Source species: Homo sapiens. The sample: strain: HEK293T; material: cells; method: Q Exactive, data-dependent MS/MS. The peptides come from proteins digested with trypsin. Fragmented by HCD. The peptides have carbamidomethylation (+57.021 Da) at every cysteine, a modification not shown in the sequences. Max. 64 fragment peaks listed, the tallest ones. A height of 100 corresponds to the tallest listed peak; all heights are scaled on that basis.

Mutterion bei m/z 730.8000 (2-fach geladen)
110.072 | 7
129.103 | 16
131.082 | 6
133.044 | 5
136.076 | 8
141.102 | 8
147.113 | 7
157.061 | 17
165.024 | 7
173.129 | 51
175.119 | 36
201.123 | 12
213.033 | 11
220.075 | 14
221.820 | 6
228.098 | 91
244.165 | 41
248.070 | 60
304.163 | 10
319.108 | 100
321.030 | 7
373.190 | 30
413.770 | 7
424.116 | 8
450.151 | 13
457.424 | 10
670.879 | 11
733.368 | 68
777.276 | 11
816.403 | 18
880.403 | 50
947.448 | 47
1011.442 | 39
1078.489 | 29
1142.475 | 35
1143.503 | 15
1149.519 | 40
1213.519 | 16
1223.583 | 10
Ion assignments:
* 133.04 = C(cam) immonium
* 175.12 = y1
* 220.08 = a2
* 248.07 = b2
* 304.16 = y2
* 319.11 = b3
* 373.19 = CVI internal
* 450.15 = b4
* 733.37 = y6
* 816.40 = y7-CH4SO
* 880.40 = y7
* 947.45 = y8-CH4SO
* 1011.44 = y8
* 1078.49 = y9-CH4SO
* 1142.48 = y9
* 1149.52 = y10-CH4SO
* 1213.52 = y10
Potential peptides:
- SCAMMM[Oxidation]GCVIER | firm
Mods: oxidation on M6; Elemental formula: C55H97N17O19S5; Calculated monoisotopic mass: 1459.5750 Da; Precursor mass error: +7.1 ppm; Share of listed intensity explained: 63%; Bond coverage: 7 of 11; From protein: Large ribosomal subunit protein mL39 (MRPL39, Q9NYK5); Location: 145-156